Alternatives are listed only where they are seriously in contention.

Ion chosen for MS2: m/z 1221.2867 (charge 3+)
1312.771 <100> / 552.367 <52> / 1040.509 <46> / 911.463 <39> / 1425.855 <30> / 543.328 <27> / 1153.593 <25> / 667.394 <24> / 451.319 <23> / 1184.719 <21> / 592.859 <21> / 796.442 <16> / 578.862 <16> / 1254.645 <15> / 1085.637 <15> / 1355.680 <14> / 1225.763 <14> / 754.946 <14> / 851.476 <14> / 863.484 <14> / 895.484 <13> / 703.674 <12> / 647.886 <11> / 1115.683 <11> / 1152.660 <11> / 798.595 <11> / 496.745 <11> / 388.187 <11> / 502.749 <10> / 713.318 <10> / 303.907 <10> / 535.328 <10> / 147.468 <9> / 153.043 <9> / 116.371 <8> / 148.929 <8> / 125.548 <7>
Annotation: 451.319 y1+, 552.367 y2+, 667.394 y3+, 796.442 y4+, 911.463 y5+, 1040.509 y6+, 1153.593 y7+, 1254.645 y8+, 1355.680 y9+, 1085.637 b5+, 543.328 b5++, 1184.719 b6+, 592.859 b6++, 1312.771 b7+, 1425.855 b8+, 851.476 b10++, 647.886 b7-H2O++
Suggested sequence: (tmtpro)-K(tmtpro)SSSSVQLM(ox)ESSESTNTTIEDEDTK(tmtpro)
Certainty: 99%
Other possibilities: none close
PTMs: a TMTpro tag on the N-terminus, a TMTpro tag on K1, oxidation on M9 and a TMTpro tag on K25
Elemental formula: C132[13C]21H256N32[15N]6O61S
Error: +1.0 ppm
Share of listed intensity explained: 69%
Cleavages seen: 14 of 24
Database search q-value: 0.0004
Measured neutral mass: 3660.838 Da
Order not fixed by the main ion series: K1-S5, M9-E10, S11-N16

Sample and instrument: Biological source: Mus musculus. Experimental condition: strain: C57BL/6J; genotype: wild type; mixed in run: ages 6, 15, 24 and 30 months. The peptides come from proteins digested with trypsin. Data acquired on Orbitrap Fusion Lumos.